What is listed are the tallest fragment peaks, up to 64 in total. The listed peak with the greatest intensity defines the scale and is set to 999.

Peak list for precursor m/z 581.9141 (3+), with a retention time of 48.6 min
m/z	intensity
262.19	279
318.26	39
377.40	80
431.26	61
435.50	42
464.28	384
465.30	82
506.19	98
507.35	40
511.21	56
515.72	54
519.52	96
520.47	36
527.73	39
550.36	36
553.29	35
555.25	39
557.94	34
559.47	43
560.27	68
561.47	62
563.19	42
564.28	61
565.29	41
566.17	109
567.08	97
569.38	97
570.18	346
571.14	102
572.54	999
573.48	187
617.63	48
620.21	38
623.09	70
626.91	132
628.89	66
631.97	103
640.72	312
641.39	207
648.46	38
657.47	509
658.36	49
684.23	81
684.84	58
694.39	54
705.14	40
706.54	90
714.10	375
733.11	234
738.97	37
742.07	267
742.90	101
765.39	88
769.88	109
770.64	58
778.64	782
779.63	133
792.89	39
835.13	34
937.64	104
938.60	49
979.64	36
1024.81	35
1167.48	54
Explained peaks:
  778.64 y13++
  657.47 y11++
  464.28 y4+
  714.10 y12++
  640.72 b11++
  262.19 y2+
  742.07 b13++
  733.11 b13-H2O++
  631.97 b11-H2O++
  706.54 y6+
  465.30 y4+ M+1
  684.23 b12++
  377.40 y3+
  560.27 y5-NH3+
  628.89 y10++
  431.26 b4+
  1167.48 b10+
  694.39 b7-H2O+
  435.50 y7++
  318.26 b3+
Sequence: STELGSDYYELSDSR + a sodium ion in place of a proton (+21.982 Da) (site open) (confidence 90%)
Protein: Microtubule-associated protein 2 (Map2, P20357)
Species: Mus musculus
Neutral mass: 1742.720 Da

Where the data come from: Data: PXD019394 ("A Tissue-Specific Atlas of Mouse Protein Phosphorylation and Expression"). Material from Mus musculus was analysed. Sample details: run type: fraction series; material: brain; extract: whole proteome, in-gel tryptic digest; fraction: 2. The proteins underwent trypsin digestion. Instrument: LTQ Orbitrap (fragmentation by CID). Fragment tolerance: 0.5 m/z.